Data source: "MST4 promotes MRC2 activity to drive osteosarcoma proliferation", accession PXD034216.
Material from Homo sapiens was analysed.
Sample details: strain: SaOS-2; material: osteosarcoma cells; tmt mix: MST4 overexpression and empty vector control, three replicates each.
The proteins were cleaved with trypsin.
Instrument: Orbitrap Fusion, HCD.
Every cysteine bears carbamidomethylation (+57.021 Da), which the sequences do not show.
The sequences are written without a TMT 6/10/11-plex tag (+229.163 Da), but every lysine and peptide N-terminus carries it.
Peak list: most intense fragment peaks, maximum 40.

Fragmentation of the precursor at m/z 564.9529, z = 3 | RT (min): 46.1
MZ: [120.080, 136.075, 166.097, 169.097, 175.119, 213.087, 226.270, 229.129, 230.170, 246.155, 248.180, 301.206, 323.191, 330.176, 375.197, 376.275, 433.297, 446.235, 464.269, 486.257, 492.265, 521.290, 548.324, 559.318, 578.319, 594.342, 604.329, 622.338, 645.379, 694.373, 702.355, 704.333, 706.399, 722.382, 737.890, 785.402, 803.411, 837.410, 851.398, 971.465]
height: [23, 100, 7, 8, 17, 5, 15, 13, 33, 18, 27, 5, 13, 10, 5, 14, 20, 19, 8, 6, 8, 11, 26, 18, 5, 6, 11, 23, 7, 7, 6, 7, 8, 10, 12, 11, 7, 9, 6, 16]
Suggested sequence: AYGTYADYLAEAR
Match probability: 0.99
Chemical formula: C74[13C]4H114N17[15N]O24
Monoisotopic mass: 1691.8358 Da
Mass error: +0.6 ppm
Bond coverage: 12 of 12
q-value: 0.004
From protein: COP9 signalosome complex subunit 7a (COPS7A, Q9UBW8)
Protein positions: 71-83
Precursor neutral mass: 1691.837 Da
Specificity: one end was not made by the enzyme
Residues the ladder does not order: none
Peak labels:
| m/z | ion |
|---|---|
| 136.08 | immonium Y |
| 230.17 | intact tag |
| 622.34 | b4 |
| 446.24 | y4 |
| 559.32 | y5 |
| 246.16 | y2 |
| 175.12 | y1 |
| 971.47 | b7 |
| 229.13 | y2-NH3 |
| 604.33 | b4-H2O |
| 785.40 | b5 |
| 521.29 | b3 |
| 722.38 | y6 |
| 837.41 | y7 |
| 464.27 | b2 |
| 594.34 | a4 |
| 301.21 | b1 |
| 375.20 | y3 |